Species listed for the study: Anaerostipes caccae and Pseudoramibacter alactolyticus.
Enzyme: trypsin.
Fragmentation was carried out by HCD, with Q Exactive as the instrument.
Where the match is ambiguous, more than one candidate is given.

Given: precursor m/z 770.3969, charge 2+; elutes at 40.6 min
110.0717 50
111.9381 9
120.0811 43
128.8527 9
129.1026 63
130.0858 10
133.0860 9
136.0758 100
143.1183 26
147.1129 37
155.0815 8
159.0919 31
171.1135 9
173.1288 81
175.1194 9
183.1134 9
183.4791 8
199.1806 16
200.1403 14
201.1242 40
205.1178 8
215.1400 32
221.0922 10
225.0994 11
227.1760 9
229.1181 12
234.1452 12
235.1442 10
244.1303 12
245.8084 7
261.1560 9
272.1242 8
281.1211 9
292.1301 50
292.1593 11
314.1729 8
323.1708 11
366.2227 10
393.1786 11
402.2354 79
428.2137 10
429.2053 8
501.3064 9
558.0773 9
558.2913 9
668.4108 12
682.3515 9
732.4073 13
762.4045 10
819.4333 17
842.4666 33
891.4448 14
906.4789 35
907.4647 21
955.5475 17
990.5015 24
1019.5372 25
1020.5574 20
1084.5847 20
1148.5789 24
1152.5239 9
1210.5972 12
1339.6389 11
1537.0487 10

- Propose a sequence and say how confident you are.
  TVEGYVENFVPASK (probable, 90%)

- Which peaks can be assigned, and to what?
  y(1)+ +K 147.1129; y(2)+ +S 234.1452; y(4)+ +PA 402.2354; y(5)+ +V 501.3064; y(7)+ +NF 762.4045; y(8)+ +E 891.4448; y(11)+ +GYV 1210.5972; y(12)+ +E 1339.6389; b(2)+ +TV 201.1242; y(1)-H2O+ 129.1026; y(1)-NH3+ 130.0858; b(2)-H2O+ 183.1134; a(2)+ 173.1288; immonium F 120.0811; immonium Y 136.0758